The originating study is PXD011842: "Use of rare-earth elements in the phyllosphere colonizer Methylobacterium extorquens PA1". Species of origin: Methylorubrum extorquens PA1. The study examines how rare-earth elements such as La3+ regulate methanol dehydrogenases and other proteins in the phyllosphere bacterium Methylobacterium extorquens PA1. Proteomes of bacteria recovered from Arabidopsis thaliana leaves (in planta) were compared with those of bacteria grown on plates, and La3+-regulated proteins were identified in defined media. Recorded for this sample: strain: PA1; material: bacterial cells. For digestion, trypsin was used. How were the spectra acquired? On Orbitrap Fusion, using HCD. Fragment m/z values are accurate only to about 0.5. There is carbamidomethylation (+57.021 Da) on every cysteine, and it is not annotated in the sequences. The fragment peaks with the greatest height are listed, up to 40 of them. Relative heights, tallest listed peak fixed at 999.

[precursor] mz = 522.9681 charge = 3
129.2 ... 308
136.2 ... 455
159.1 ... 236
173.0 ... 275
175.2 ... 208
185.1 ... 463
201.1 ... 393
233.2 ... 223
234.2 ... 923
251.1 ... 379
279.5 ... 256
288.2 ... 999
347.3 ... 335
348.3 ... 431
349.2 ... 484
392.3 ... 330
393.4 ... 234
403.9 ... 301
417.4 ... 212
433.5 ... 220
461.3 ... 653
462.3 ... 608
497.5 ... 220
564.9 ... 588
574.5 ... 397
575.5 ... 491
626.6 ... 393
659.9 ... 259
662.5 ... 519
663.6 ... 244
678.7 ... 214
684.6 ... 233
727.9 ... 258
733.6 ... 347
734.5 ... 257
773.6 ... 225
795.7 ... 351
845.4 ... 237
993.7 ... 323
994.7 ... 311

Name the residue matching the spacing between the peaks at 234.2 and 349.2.
The separation is 115.0, consistent with aspartate (D) at residue mass 115.0.

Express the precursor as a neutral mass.
It comes to 1565.882 Da, via (m/z − 1.00728) × 3.

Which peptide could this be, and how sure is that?
LPLHLPYASLLDSK
Reliability: 99%

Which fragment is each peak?
129.2 → y1-H2O
136.2 → Imm-Y
175.2 → y3++
234.2 → y2
349.2 → y3
461.3 → b4
497.5 → y9++
574.5 → b5
575.5 → y5
662.5 → y6
663.6 → y6 M+1
727.9 → y13++
733.6 → y7
993.7 → y9

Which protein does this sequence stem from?
Leucyl aminopeptidase family protein (KEC54_16570, A0AAX3W9H1), residues 384 to 397 (shared; other genes: 1).

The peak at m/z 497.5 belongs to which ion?
The ion y9++ gives the peak at m/z 497.5; it corresponds to the last 9 residues (PYASLLDSK), charge 2+.

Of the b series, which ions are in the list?
b4 and b5.